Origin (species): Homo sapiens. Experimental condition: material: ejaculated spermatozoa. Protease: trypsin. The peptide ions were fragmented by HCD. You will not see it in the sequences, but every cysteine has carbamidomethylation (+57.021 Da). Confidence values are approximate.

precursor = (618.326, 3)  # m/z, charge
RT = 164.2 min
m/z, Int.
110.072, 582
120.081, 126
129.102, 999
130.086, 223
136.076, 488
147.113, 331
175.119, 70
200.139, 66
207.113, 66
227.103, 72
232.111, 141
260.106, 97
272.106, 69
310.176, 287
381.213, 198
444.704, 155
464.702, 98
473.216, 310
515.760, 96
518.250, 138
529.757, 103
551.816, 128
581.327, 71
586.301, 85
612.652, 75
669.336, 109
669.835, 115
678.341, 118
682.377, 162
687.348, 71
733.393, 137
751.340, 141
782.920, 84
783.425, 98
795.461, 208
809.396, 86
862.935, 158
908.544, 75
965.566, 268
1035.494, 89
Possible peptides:
1) KCVFSEHGLLTTVAYK (prob. 0.99)
Modifications: only the fixed ones
Molecular formula: C84H133N21O24S
Calculated mass: 1851.9553 Da
Bond coverage: 13 of 15
Species: Homo sapiens
Observed mass: 1851.956 Da
What each peak is: imm(H) 110.072 | imm(F) 120.081 | y1-H2O 129.102 | y1-NH3 130.086 | imm(Y) 136.076 | y1 147.113 | int. CV-CO 232.111 | int. CV 260.106 | b2-NH3 272.106 | y2 310.176 | y3 381.213 | b7++ 444.704 | b8-NH3++ 464.702 | b8++ 473.216 | b9++ 529.757 | y10++ 551.816 | y5 581.327 | b10++ 586.301 | p-NH3+++ 612.652 | b12-H2O++ 678.341 | y6 682.377 | b12++ 687.348 | y13++ 733.393 | b6 751.340 | y14++ 782.920 | y14++ M+1 783.425 | y7 795.461 | y15++ 862.935 | y8 908.544 | y9 965.566